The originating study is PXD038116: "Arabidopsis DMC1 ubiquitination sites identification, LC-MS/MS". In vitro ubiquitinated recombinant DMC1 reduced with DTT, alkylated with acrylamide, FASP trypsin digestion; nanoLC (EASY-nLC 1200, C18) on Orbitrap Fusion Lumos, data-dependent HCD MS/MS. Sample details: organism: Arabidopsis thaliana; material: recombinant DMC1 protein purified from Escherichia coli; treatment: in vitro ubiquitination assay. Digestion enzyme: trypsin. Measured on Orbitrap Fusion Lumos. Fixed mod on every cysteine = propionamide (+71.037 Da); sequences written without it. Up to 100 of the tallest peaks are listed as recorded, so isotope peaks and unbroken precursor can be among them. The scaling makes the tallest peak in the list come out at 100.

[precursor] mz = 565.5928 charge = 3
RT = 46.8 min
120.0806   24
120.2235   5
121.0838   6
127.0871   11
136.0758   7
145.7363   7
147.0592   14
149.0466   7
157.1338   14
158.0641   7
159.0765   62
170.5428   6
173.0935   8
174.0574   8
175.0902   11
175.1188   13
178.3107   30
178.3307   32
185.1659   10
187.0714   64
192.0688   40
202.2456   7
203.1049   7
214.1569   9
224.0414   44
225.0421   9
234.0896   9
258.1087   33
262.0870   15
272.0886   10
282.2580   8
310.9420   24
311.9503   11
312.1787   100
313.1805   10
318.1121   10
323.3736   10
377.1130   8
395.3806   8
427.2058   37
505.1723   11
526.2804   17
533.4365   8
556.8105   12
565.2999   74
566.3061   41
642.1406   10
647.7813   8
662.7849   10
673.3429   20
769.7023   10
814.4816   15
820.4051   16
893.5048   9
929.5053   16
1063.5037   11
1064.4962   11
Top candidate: DAALSCDQFFVN(+0.98)HR 0.99
Formula: C73H107N21O24S
Explained intensity: 44%
Cleavages seen: 10 of 13
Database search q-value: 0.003
Precursor neutral mass: 1693.757 Da
Matched peaks: immonium F 120.0806, immonium F isotope 121.0838, a2 159.0765, y1 175.1188, b2 187.0714, SC-CO internal 234.0896, b3 258.1087, SC internal 262.0870, y2 312.1787, y2 isotope 313.1805, SCD internal 377.1130, y3 427.2058, SCDQ internal 505.1723, y4 526.2804, y10^2+ 662.7849, y5 673.3429, y6 820.4051, y8 1063.5037